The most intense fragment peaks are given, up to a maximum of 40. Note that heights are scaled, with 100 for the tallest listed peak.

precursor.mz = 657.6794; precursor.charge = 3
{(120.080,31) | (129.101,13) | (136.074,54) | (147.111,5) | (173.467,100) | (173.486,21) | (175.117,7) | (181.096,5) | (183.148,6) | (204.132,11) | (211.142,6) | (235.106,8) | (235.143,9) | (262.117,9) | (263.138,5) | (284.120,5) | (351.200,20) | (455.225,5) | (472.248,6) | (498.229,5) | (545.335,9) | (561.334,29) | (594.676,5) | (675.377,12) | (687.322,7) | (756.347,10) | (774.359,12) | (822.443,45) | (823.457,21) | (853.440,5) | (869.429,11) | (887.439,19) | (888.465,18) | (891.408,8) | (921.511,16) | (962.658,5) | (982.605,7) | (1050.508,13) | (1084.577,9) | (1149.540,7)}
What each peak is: y1 147.111, y2 204.132, y3 351.200, y5 561.334, y6 675.377, y7 822.443, y8 921.511, y9 1084.577, b7 687.322, b8 774.359, b9 887.439, b10 1050.508, y1-H2O 129.101, b8-H2O 756.347, b9-H2O 869.429, PI-CO internal 183.148, PI internal 211.142, YV-CO internal 235.143, FN internal 262.117, YV internal 263.138, FNPI internal 472.248, imm(F) 120.080, imm(Y) 136.074
Proposed sequence: DKDTGLGSLYVFNPIFGK - almost certain, 99%
Mods: none | Molecular formula: C92H139N21O27 | Calculated monoisotopic mass: 1970.0149 Da | Error: +0.7 ppm | Intensity explained: 60% | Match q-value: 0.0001 | Organism: Labeo rohita | Measured neutral mass: 1970.016 Da

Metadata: The sample material stems from Labeo rohita. Proteins were cut into peptides with trypsin. Spectra were acquired by HCD fragmentation; the instrument was Orbitrap Fusion.